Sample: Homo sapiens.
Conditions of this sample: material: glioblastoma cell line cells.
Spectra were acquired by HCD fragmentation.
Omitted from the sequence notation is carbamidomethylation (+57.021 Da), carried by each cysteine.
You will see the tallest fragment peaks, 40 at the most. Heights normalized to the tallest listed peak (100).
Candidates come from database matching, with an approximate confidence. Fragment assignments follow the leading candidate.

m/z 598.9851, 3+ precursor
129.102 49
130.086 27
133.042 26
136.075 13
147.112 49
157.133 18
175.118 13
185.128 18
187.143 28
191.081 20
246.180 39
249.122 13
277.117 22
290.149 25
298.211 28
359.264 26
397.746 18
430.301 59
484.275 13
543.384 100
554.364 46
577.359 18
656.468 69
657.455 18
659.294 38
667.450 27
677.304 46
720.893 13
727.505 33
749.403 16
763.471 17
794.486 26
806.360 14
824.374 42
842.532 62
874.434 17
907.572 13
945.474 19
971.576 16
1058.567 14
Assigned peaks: y1 = 147.112, y2 = 246.180, y3 = 359.264, y4 = 430.301, y5 = 543.384, y6 = 656.468, y7 = 727.505, y8 = 842.532, y9 = 971.576, b7 = 677.304, b8 = 824.374, y1-H2O = 129.102, y1-NH3 = 130.086, b7-H2O = 659.294, b8-H2O = 806.360, internal AL-CO = 157.133, internal AL = 185.128, internal FE-CO = 249.122, internal FE = 277.117, internal ALL = 298.211
Assignment: KSETSGSFEDALLAIVK 0.99
PTMs: none
Precursor mass error: -4.2 ppm
Explained intensity: 66%
Order taken from the database: K1-S7